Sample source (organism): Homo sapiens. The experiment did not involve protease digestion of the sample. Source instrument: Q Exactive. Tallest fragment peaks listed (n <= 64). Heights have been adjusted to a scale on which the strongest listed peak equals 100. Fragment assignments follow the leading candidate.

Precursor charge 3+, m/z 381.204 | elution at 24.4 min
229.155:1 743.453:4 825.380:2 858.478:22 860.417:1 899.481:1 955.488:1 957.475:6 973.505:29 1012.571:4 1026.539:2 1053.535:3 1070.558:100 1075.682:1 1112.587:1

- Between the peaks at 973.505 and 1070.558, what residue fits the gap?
  The residue matching the gap of 97.053 is proline (P), residue mass 97.053.

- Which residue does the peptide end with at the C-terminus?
  Leucine or isoleucine, written L/I.

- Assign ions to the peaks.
  229.155 -> y2, 743.453 -> y6, 858.478 -> y7, 973.505 -> y8, 1070.558 -> y9, 955.488 -> y8-H2O, 1053.535 -> y9-NH3

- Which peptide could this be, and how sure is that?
  1. APDDRTRTPL (firm)

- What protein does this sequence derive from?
  Leucine-rich repeat flightless-interacting protein 1 (LRRFIP1, Q32MZ4), residues 396 to 405.

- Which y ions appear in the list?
  y2, y6, y7, y8 and y9.